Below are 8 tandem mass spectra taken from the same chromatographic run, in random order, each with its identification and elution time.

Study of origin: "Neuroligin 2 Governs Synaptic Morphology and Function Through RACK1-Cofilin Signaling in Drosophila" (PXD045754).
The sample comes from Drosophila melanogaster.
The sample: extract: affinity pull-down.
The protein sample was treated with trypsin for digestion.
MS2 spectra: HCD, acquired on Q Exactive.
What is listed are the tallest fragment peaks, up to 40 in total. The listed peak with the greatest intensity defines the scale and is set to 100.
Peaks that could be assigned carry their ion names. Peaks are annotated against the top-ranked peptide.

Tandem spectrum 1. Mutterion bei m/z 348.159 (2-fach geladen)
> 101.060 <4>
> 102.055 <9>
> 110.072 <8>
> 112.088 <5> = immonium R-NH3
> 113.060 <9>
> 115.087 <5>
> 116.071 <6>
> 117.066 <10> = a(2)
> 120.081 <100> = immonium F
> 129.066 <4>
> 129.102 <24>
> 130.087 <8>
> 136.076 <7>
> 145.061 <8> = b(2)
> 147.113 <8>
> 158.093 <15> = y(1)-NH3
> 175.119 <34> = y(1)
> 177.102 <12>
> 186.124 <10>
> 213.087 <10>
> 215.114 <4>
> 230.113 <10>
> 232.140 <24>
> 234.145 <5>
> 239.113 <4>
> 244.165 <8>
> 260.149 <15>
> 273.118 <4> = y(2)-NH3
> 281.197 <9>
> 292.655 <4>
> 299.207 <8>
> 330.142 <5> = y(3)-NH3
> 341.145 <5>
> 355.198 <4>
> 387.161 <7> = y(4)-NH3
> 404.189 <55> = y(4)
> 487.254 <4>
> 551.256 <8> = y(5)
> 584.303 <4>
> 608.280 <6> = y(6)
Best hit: SGFGGDR, probability 95%
tR = 15.5 min

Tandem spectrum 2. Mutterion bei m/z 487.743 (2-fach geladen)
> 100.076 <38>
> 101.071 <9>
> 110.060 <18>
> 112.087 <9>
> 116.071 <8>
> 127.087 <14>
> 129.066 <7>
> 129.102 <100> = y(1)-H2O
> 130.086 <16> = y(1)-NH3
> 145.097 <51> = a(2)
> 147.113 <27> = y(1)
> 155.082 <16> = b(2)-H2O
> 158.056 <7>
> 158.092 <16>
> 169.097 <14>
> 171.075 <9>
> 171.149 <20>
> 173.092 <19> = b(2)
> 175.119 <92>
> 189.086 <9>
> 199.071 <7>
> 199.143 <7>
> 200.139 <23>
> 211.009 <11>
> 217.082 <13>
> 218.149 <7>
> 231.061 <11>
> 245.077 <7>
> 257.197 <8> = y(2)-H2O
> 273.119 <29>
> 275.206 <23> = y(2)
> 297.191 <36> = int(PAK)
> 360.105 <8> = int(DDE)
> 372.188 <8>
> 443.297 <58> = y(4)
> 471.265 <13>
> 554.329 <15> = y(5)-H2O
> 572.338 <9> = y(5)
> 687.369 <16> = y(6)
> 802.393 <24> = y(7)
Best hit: ATDDEPAKK, probability 99%
tR = 8.3 min

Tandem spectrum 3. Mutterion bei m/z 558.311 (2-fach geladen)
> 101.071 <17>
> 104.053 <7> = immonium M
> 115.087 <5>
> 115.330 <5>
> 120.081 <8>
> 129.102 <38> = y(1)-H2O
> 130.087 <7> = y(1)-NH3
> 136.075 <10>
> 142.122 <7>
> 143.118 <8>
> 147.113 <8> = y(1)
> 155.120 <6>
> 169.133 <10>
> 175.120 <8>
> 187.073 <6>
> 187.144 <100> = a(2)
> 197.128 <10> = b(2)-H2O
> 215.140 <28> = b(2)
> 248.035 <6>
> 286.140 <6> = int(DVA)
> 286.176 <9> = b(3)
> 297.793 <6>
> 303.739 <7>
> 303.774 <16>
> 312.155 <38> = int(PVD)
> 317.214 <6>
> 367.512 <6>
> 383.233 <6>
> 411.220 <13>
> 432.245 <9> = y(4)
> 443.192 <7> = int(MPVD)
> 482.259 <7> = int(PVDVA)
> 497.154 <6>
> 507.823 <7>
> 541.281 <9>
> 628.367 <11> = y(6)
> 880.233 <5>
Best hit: TIAAMPVDVAK, probability 99%
tR = 39.9 min

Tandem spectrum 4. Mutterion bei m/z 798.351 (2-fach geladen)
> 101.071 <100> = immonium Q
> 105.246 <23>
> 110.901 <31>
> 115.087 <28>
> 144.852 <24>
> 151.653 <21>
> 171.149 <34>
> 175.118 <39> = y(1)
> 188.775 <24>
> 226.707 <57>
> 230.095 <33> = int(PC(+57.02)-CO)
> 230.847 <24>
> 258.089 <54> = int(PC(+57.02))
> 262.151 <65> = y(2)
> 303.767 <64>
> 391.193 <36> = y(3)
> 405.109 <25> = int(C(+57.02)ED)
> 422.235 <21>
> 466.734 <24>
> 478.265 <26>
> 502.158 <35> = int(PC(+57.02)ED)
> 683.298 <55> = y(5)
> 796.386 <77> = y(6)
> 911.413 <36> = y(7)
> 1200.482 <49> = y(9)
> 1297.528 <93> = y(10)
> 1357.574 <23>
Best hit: IGQPC(+57.02)EDIYEESR, probability 99%
tR = 35.3 min

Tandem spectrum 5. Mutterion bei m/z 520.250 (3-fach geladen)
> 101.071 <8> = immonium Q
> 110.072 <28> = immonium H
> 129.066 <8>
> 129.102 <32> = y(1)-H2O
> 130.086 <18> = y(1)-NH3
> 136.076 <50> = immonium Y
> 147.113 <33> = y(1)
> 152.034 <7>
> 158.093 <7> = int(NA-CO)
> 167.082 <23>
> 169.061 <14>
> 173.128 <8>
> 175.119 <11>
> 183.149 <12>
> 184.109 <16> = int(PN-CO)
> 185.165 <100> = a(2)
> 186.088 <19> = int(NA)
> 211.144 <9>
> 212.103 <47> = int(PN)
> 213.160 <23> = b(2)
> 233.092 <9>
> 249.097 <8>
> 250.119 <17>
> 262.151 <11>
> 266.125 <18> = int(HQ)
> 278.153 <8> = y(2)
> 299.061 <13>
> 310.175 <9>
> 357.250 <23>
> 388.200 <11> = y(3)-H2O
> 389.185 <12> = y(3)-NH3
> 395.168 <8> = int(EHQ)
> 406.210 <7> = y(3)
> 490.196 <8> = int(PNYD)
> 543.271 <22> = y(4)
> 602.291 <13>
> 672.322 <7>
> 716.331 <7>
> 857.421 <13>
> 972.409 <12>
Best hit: LVPNYDNAEHQMK, probability 99%
tR = 30.6 min

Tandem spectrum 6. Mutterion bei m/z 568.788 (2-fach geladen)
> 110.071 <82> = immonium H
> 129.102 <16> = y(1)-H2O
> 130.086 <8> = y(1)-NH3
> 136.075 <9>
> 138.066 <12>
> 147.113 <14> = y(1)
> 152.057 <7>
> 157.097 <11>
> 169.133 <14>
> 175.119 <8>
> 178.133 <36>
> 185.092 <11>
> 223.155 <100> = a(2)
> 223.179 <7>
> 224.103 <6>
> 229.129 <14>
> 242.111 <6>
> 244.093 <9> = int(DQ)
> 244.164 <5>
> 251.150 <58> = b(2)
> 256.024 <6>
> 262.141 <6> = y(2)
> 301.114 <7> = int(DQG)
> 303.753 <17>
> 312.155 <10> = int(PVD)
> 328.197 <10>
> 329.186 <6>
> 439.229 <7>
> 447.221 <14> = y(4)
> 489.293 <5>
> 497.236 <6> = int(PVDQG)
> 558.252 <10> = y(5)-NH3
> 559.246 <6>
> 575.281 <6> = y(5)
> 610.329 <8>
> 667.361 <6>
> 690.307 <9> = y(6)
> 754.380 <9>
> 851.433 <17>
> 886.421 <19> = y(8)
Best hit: HLPVDQGQDK, probability 99%
tR = 17.4 min

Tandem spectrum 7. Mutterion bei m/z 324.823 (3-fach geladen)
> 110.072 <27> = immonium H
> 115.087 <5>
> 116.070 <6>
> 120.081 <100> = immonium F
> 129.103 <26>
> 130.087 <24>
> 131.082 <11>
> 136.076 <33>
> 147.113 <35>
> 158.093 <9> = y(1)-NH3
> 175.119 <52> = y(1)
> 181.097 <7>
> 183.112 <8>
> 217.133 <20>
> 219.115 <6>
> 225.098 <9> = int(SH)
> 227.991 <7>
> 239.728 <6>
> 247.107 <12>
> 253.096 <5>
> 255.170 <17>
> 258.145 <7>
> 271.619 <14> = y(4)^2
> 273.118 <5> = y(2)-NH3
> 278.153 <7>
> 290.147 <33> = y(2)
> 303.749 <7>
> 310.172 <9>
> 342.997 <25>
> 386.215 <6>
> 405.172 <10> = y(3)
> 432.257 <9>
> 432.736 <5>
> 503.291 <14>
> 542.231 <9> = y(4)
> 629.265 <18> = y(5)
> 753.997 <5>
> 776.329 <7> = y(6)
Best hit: VPFSHDDR, probability 99%
tR = 21.4 min

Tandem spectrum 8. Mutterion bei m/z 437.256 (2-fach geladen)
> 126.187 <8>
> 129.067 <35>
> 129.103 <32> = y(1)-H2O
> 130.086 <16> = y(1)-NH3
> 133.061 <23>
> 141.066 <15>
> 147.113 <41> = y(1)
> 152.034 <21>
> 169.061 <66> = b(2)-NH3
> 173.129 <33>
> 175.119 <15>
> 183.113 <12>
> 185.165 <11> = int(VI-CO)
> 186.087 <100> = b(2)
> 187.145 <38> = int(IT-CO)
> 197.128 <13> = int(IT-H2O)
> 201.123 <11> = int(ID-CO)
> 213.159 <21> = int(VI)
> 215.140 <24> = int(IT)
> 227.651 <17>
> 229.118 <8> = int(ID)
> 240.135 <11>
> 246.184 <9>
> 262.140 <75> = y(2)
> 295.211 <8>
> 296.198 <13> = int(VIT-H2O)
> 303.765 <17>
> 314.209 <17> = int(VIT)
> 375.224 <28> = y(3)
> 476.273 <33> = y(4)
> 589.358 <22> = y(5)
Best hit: GQVITIDK, probability 99%
tR = 30.6 min